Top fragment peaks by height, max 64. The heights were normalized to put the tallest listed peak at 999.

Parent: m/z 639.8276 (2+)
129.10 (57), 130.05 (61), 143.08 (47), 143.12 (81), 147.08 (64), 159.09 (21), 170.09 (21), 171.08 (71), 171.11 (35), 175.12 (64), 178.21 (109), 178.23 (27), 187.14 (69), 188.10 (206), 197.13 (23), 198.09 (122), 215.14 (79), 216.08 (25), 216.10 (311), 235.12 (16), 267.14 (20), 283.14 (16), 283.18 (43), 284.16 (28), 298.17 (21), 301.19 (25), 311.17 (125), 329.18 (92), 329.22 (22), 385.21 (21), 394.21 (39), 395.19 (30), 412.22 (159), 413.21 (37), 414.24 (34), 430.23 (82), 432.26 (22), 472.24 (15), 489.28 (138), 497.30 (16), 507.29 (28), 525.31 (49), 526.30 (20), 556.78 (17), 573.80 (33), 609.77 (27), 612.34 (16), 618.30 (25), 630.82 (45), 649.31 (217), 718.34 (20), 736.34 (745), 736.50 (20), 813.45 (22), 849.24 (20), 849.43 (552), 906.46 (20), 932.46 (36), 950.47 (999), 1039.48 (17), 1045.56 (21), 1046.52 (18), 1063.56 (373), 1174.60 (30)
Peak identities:
- y1, 175.12
- int(TL-CO), 187.14
- a2, 188.10
- int(TL-H2O), 197.13
- b2-H2O, 198.09
- int(TL), 215.14
- b2, 216.10
- a3, 301.19
- b3-H2O, 311.17
- b3, 329.18
- b4-H2O, 412.22
- b4, 430.23
- y4, 432.26
- y5, 489.28
- b5-H2O, 525.31
- y11-H2O(2+), 573.80
- b6-H2O, 612.34
- precursor-H2O(2+), 630.82
- y6, 649.31
- y7, 736.34
- y8, 849.43
- y9-H2O, 932.46
- y9, 950.47
- y10, 1063.56
ID: NTLTLSC(cam)GGSLR (confident)
Modifications: carbamidomethylation on C7 | Theoretical neutral mass: 1277.6398 Da | Precursor error: +0.7 ppm | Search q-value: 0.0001 | Observed mass: 1277.641 Da | Residues the ladder does not order: N1-T2, G9-L11

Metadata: Sample: Macaca mulatta. The sample: material: depleted plasma; health: cortical injury of primary motor cortex; time: 14 days after injury (before second infusion). Cleavage enzyme: trypsin. Spectra were recorded on Orbitrap Fusion Lumos using HCD fragmentation.